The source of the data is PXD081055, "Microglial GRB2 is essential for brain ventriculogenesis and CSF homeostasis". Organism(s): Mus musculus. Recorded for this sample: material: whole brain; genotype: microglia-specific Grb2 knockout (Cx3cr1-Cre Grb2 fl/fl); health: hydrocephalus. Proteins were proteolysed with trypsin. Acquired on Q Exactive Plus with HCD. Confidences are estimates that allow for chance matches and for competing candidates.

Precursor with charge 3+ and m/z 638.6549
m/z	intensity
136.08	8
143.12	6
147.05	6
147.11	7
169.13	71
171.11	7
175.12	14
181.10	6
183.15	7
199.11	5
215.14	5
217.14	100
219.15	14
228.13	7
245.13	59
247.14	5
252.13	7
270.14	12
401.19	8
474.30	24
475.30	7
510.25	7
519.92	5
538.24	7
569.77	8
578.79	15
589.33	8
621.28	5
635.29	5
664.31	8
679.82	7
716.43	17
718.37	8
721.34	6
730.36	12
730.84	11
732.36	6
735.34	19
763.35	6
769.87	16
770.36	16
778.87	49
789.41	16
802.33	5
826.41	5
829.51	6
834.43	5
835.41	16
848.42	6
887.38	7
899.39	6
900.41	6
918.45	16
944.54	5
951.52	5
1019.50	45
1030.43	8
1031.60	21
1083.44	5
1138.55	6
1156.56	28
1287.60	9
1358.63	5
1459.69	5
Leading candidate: IMLPTAMHTEAEDVSLR (99%)
Formula: C81H136N22O27S2 | Precursor mass error: +2.2 ppm | Bond coverage: 14 of 16 | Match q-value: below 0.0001 | Order not shown by the fragments: I1-M2, S15-L16
Fragment annotation:
171.11	PT-CO internal
175.12	y1
181.10	PT-H2O internal
199.11	PT internal
217.14	a2
245.13	b2
252.13	PTA-H2O internal
270.14	PTA internal
401.19	PTAM internal
474.30	y4
510.25	y9^2+
538.24	PTAMH internal
569.77	y10-H2O^2+
578.79	y10^2+
589.33	y5
635.29	y11-H2O^2+
679.82	y12^2+
718.37	y6
721.34	y13-H2O^2+
769.87	y14-H2O^2+
770.36	b14^2+
778.87	y14^2+
789.41	y7
826.41	y15-H2O^2+
835.41	y15^2+
918.45	y8
1019.50	y9
1138.55	y10-H2O
1156.56	y10
1287.60	y11
1358.63	y12
1459.69	y13